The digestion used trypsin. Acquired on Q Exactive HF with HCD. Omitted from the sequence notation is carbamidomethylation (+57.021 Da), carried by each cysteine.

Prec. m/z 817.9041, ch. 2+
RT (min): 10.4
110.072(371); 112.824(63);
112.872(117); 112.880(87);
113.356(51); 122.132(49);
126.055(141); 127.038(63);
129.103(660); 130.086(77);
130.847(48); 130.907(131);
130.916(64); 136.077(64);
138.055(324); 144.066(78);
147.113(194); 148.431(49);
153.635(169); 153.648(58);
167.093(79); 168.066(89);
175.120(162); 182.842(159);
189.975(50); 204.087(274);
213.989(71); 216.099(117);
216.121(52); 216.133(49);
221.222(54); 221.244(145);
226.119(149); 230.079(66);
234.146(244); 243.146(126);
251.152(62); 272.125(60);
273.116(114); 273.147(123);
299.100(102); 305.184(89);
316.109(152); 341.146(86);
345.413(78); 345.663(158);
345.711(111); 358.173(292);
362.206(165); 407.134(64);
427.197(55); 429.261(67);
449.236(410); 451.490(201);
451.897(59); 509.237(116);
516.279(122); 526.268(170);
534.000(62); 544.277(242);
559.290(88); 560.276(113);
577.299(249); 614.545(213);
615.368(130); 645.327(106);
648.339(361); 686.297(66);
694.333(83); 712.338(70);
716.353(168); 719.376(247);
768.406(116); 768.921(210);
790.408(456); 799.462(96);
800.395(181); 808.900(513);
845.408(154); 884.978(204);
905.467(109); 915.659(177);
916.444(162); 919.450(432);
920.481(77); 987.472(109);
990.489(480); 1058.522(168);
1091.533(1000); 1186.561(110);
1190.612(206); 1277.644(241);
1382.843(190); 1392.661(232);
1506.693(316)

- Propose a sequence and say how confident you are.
    KNDSVTAEAAAQSGASK | 0.99

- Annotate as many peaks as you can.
  129.10 (y1-H2O), 130.09 (y1-NH3), 147.11 (y1), 216.10 (QS internal), 216.13 (y2-H2O), 226.12 (b2-NH3), 230.08 (ND internal), 234.15 (y2), 243.15 (b2), 272.13 (AEA internal), 305.18 (y3), 341.15 (b3-NH3), 358.17 (b3), 362.21 (y4), 427.20 (b4-H2O), 449.24 (y5), 516.28 (a5), 526.27 (b5-H2O), 544.28 (b5), 559.29 (y6-H2O), 560.28 (y6-NH3), 577.30 (y6), 645.33 (b6), 648.34 (y7), 716.35 (b7), 719.38 (y8), 790.41 (y9), 808.90 (precursor-H2O²⁺), 845.41 (b8), 916.44 (b9), 919.45 (y10), 987.47 (b10), 990.49 (y11), 1058.52 (b11), 1091.53 (y12), 1186.56 (b12), 1190.61 (y13), 1277.64 (y14), 1392.66 (y15), 1506.69 (y16)

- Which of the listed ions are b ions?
  b2, b3, b5, b6, b7, b8, b9, b10, b11 and b12.

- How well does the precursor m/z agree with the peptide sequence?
  Expected m/z 817.9026; deviation +1.8 ppm.

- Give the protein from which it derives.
  Endoplasmic reticulum transmembrane protein 3 (YET3, Q07451), residues 150 to 166.